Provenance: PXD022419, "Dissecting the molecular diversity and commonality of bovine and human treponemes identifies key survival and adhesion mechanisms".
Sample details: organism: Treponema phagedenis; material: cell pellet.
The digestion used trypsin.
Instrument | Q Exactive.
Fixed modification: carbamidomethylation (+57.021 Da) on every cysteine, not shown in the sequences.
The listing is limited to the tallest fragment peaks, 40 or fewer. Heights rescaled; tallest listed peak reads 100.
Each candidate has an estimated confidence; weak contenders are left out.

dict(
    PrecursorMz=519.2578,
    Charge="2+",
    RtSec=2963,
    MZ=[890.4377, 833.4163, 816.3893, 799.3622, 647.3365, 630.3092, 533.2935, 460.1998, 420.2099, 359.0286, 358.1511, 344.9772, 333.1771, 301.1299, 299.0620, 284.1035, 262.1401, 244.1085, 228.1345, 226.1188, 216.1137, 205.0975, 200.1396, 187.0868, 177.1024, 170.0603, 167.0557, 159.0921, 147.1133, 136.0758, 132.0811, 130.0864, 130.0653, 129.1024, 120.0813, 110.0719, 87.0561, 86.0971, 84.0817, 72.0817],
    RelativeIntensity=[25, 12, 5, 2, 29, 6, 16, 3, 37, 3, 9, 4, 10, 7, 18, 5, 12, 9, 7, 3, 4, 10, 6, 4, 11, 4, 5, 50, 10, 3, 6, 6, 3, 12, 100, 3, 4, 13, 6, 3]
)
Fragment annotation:
  84.0817 imm. K-NH3
  86.0971 imm. L/I
  87.0561 imm. N
  120.0813 imm. F
  129.1024 y1-H2O
  130.0864 y1-NH3
  147.1133 y1
  159.0921 imm. W
  177.1024 a2
  187.0868 b2-H2O
  200.1396 int(NI-CO)
  205.0975 b2
  216.1137 int(GW-CO)
  228.1345 int(NI)
  244.1085 int(GW)
  262.1401 y2
  301.1299 int(WN)
  333.1771 y3
  358.1511 int(GWN)
  420.2099 y4
  533.2935 y5
  630.3092 y6-NH3
  647.3365 y6
  816.3893 y7-NH3
  833.4163 y7
  890.4377 y8
Call: FGWNISADK - 0.99
PTMs: none; Elemental formula: C48H68N12O14; Share of listed intensity explained: 87%; Protein: Glycogen synthase (glgA, A0A0B7GT63); Residues: 468-476; Observed mass: 1036.501 Da; Stretches of unproven order: none